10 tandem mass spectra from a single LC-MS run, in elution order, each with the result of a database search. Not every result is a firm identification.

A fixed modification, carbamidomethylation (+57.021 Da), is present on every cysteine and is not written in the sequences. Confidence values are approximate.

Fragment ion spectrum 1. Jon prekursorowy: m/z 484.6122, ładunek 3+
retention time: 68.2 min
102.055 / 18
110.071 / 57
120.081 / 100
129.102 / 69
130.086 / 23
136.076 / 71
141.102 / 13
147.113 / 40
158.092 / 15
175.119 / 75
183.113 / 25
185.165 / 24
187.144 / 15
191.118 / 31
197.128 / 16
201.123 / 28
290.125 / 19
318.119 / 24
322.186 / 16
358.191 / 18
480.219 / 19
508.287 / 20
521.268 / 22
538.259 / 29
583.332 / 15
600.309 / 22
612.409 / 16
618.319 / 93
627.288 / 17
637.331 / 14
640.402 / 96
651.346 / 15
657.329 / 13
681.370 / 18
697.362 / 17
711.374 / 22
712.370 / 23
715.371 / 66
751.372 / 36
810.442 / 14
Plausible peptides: {"KIEVLGPPPTSGTR": "strong"}
Chemical formula: C64H110N18O20
Error: +0.3 ppm
Share of listed intensity explained: 36%
Bonds covered: 5 of 13
Measured neutral mass: 1450.815 Da
Fragment assignments:
* 175.119 = y1
* 521.268 = y5
* 618.319 = y6
* 715.371 = y7
* 358.191 = y7^2+
* 640.402 = b6
* 158.092 = y1-17
* 600.309 = y6-18
* 697.362 = y7-18
* 612.409 = a6
* 102.055 = imm. E

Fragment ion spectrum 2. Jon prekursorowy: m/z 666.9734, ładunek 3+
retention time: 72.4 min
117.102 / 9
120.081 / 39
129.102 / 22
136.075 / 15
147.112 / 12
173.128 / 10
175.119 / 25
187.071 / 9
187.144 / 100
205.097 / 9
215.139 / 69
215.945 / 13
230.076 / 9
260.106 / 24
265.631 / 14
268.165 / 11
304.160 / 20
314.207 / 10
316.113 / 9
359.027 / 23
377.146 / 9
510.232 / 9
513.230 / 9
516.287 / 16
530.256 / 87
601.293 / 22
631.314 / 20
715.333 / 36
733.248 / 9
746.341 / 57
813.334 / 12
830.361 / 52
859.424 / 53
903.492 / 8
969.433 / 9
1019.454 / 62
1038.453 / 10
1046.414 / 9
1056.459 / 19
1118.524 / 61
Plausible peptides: no reliable match
Measured neutral mass: 1997.898 Da

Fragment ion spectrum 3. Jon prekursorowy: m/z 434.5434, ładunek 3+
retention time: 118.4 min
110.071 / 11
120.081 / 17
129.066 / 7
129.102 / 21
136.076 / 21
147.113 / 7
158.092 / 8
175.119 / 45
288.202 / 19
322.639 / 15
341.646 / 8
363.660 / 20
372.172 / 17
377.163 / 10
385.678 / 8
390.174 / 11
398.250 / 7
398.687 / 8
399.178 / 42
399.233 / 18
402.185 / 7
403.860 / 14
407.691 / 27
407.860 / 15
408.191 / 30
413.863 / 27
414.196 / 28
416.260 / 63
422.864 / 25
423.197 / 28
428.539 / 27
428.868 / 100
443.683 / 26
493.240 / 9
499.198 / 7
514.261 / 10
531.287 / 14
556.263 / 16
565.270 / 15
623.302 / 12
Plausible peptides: {"QSTLGFVDQLR + a calcium ion in place of two protons (+37.947 Da) (site open)": "strong"}
Measured neutral mass: 1300.608 Da
Fragment assignments:
* 175.119 = y1
* 288.202 = y2
* 416.260 = y3
* 408.191 = y6^2+
* 493.240 = y8^2+
* 158.092 = y1-17
* 398.250 = y3-18
* 399.233 = y3-17
* 428.539 = p-18^3+
* 428.868 = p-17^3+
* 120.081 = imm. F

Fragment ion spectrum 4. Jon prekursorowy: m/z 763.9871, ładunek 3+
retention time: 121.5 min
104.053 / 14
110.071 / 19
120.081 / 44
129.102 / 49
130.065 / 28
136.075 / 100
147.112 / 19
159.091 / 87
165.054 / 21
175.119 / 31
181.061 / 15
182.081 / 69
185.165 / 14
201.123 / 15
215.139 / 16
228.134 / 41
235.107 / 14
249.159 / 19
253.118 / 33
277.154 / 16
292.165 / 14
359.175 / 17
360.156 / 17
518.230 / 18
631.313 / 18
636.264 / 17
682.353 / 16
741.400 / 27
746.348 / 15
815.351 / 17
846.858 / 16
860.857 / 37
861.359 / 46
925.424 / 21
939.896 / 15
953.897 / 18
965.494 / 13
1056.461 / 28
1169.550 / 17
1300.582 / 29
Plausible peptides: {"YKELVEEHPMCSGCWMAY": "strong"}
Chemical formula: C100H144N24O30S4
Error: +1.4 ppm
Share of listed intensity explained: 42%
Bonds covered: 5 of 17
Measured neutral mass: 2288.939 Da
Fragment assignments:
* 182.081 = y1
* 253.118 = y2
* 292.165 = b2
* 860.857 = b14^2+
* 953.897 = b15^2+
* 235.107 = y2-18
* 104.053 = imm. M
* 110.071 = imm. H
* 136.075 = imm. Y
* 159.091 = imm. W
* 861.359 = b14^2+ M+1

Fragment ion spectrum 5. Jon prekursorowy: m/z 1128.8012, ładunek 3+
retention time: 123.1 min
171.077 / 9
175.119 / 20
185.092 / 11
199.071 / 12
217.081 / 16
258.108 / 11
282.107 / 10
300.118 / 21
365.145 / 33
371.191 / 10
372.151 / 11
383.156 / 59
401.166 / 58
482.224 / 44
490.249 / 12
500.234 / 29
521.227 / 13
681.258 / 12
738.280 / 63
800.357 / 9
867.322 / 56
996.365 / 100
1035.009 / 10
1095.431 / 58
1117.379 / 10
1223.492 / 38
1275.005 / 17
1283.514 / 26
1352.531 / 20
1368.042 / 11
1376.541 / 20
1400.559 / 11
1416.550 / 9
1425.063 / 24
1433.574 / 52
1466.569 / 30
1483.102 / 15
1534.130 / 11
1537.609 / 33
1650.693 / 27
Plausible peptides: {"ESTTVNWCEECHTVLANEQVEEGCCWR picked at isotope +1": "very strong"}
Chemical formula: C138H207N41O51S4
Share of listed intensity explained: 77%
Bonds covered: 17 of 26
Measured neutral mass: 3383.382 Da (M+1 peak)
Fragment assignments:
* 175.119 = y1
* 521.227 = y3
* 681.258 = y4
* 738.280 = y5
* 867.322 = y6
* 996.365 = y7
* 1095.431 = y8
* 1223.492 = y9
* 1352.531 = y10
* 1466.569 = y11
* 1537.609 = y12
* 1650.693 = y13
* 1283.514 = y20^2+
* 1376.541 = y21^2+
* 1433.574 = y22^2+
* 1483.102 = y23^2+
* 217.081 = b2
* 1275.005 = y20-17^2+
* 1368.042 = y21-17^2+
* 1425.063 = y22-17^2+
* 199.071 = b2-18
* 300.118 = b3-18
* 401.166 = b4-18
* 500.234 = b5-18
* 800.357 = b7-18
* 258.108 = internal EQ
* 372.151 = internal NEQ

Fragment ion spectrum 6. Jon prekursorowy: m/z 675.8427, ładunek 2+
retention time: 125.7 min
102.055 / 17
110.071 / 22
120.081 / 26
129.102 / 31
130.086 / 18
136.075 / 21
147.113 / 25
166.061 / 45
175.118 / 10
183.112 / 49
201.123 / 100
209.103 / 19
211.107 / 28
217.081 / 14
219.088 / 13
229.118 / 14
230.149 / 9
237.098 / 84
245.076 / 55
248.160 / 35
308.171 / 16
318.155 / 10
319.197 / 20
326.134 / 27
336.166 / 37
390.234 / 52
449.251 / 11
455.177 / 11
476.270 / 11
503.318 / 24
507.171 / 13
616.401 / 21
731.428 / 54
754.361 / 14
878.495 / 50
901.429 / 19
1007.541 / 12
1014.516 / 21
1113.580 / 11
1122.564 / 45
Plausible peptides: unassigned
Measured neutral mass: 1349.671 Da

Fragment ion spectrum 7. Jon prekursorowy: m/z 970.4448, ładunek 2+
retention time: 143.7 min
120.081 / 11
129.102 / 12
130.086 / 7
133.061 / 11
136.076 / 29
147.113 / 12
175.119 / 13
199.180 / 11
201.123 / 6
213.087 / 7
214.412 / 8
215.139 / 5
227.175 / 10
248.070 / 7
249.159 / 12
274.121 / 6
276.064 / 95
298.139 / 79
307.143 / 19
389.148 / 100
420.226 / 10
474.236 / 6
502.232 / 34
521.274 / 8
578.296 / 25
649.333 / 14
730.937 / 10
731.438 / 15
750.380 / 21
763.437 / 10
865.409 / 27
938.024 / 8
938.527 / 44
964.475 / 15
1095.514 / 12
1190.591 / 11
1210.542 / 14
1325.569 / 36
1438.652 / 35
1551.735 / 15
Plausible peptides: no peptide assigned
Measured neutral mass: 1938.875 Da

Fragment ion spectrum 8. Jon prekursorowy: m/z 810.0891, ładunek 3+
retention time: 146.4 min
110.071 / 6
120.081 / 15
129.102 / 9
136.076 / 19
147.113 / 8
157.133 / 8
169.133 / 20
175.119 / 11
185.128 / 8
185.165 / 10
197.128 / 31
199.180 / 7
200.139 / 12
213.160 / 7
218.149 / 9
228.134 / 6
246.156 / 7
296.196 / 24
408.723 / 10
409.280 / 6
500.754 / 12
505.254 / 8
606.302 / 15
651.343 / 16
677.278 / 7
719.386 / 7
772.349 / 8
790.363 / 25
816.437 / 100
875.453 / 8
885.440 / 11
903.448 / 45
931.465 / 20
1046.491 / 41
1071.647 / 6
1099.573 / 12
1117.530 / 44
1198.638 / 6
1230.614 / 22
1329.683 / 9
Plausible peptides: {"LLM(+15.99)EETGIPVVIADDPLTCVAR": "very strong"}
Chemical formula: C105H178N26O35S2
Error: +2.7 ppm
Share of listed intensity explained: 81%
Bonds covered: 13 of 21
Measured neutral mass: 2427.245 Da
Fragment assignments:
* 175.119 = y1
* 246.156 = y2
* 505.254 = y4
* 606.302 = y5
* 719.386 = y6
* 816.437 = y7
* 408.723 = y7^2+
* 931.465 = y8
* 1046.491 = y9
* 1117.530 = y10
* 1230.614 = y11
* 1329.683 = y12
* 790.363 = b7
* 903.448 = b8
* 1099.573 = b10
* 1198.638 = b11
* 772.349 = b7-18
* 885.440 = b8-18
* 199.180 = a2
* 875.453 = a8
* 157.133 = internal IA-28
* 169.133 = internal PV-28
* 185.128 = internal IA
* 185.165 = internal VI-28
* 197.128 = internal PV
* 213.160 = internal VI
* 296.196 = internal PVV
* 409.280 = internal IPVV

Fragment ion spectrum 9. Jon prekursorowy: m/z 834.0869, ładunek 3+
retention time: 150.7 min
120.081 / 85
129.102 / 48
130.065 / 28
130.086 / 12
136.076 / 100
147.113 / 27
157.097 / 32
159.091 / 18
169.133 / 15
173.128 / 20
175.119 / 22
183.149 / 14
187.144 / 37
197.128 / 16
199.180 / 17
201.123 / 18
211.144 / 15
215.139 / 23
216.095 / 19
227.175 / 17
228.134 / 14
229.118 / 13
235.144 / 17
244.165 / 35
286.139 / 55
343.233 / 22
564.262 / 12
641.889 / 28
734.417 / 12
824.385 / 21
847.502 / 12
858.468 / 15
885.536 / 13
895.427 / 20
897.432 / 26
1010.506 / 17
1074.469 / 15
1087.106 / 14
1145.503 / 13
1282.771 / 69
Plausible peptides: {"VPLIGFSGSPWTLATYM(+15.99)VEGGSSK": "strong"}
Chemical formula: C114H174N26O35S
Error: +1.3 ppm
Share of listed intensity explained: 42%
Bonds covered: 6 of 23
Measured neutral mass: 2499.239 Da
Fragment assignments:
* 147.113 = y1
* 564.262 = y6
* 1074.469 = y10
* 1145.503 = y11
* 197.128 = b2
* 858.468 = b9
* 129.102 = y1-18
* 130.086 = y1-17
* 169.133 = a2
* 286.139 = internal VEG
* 120.081 = imm. F
* 136.076 = imm. Y
* 159.091 = imm. W

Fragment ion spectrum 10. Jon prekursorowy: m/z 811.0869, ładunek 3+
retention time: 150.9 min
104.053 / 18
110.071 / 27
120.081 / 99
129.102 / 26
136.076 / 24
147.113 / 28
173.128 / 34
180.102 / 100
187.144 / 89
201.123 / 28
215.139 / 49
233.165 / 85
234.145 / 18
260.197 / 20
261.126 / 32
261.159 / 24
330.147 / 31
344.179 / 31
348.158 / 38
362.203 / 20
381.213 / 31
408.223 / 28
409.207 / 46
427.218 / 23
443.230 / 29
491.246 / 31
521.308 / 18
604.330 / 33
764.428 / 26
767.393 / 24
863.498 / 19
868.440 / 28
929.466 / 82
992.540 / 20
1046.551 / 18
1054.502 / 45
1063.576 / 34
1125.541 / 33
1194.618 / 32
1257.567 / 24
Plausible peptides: not identified
Measured neutral mass: 2430.239 Da

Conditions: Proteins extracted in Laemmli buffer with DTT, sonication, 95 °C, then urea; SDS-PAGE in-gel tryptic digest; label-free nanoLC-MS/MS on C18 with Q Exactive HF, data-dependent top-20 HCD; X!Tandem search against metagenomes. Sample details: organism: microbial mat metagenome (Epsilon- and Gammaproteobacteria); material: filamentous microbial biofilm; setting: shallow-water marine gas vent, about 3 m depth; extract: total protein, Laemmli buffer and urea, in-gel trypsin digest; method: label-free nanoLC-MS/MS, C18, Q Exactive HF, data-dependent acquisition. The protease here was trypsin.